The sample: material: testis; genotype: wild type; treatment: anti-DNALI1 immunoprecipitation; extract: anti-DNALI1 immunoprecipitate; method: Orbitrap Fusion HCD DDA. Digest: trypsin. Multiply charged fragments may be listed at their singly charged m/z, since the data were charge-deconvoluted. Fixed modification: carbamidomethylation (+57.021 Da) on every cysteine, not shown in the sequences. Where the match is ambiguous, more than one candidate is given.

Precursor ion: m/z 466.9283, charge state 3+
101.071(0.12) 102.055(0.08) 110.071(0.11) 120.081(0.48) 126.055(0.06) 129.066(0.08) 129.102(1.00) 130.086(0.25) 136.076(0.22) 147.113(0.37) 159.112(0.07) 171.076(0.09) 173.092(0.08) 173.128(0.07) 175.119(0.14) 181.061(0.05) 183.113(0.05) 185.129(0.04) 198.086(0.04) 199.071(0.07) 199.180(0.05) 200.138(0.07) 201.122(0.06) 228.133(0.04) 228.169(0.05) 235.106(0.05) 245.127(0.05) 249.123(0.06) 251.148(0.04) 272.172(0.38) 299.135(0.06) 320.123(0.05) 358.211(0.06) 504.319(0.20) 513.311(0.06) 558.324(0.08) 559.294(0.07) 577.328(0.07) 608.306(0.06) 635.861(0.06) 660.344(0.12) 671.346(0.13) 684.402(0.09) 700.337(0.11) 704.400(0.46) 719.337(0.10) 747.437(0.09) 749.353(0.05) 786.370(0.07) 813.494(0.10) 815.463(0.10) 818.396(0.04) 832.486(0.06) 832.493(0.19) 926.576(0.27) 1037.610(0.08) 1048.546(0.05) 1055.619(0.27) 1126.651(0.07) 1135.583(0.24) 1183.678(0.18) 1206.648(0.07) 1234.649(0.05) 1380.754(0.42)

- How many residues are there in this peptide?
  Peptide length = 14 residues.

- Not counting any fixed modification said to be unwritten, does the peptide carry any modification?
  No.

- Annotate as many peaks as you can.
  {"a1": 101.071, "Imm-E": 102.055, "y1-H2O": 129.102, "y1-NH3": 130.086, "y1": 147.113, "b2-H2O": 198.086, "b2-NH3": 199.071, "y2-H2O": 228.169, "a3": 245.127, "y6": 558.324, "y13²⁺": 635.861, "y8": 813.494, "y9": 926.576, "y10-H2O": 1037.610, "b11-H2O": 1048.546, "y10": 1055.619, "y11": 1126.651, "b12-H2O": 1135.583, "y12": 1183.678, "b13-H2O": 1234.649}

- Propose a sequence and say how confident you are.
  - QSGAELVRPGASVK (0.99)

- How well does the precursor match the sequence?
  Referenced to the computed m/z of 466.9282, the error is +0.3 ppm.

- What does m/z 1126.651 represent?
  What appears at m/z 1126.651 is y11, namely the last 11 residues (AELVRPGASVK), charge 1+.

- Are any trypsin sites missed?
  No.

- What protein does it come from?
  IgG heavy chain variable domain (A0A1X9HIH8), residues 6 to 19 (other genes whose proteins hold it: 8).